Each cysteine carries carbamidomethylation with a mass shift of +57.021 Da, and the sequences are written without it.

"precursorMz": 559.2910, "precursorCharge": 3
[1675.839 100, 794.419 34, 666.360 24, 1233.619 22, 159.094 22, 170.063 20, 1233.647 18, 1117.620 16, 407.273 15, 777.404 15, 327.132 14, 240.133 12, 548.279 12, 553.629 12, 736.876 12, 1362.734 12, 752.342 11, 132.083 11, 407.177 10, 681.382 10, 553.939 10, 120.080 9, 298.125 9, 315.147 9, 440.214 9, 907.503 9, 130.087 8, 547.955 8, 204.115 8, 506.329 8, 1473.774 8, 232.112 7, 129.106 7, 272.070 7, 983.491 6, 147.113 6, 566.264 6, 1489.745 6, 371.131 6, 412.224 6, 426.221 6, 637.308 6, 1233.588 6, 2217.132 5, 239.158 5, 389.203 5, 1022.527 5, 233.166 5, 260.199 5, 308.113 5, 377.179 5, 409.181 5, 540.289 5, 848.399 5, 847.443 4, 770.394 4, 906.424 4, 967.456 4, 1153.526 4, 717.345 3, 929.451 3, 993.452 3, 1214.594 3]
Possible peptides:
1. WQKPNDLQCVFIK	confident
Formula: C77H118N20O20S | Precursor mass error: -2.4 ppm | Share of listed intensity explained: 34% | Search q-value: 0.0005 | Species: Mus musculus | Observed mass: 1674.851 Da | Residues whose order the peaks leave open: W1-Q2, V10-F11
Fragment assignments:
- immonium F, 120.080
- y1-NH3+, 130.087
- y1+, 147.113
- immonium W, 159.094
- y2+, 260.199
- b2+, 315.147
- y6-NH3++, 389.203
- internal-PNDL, 440.214
- y4+, 506.329
- b4+, 540.289
- b5-NH3+, 637.308
- y5+, 666.360
- y12-NH3++, 736.876
- b6-NH3+, 752.342
- y6-NH3+, 777.404
- y6+, 794.419
- y7+, 907.503
- y8+, 1022.527
- y10+, 1233.619

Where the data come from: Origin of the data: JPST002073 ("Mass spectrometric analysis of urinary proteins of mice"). Sampled organism(s): Mus musculus. Conditions of this sample: material: urine. Digestion was done with trypsin. Data were collected on TripleTOF 5600.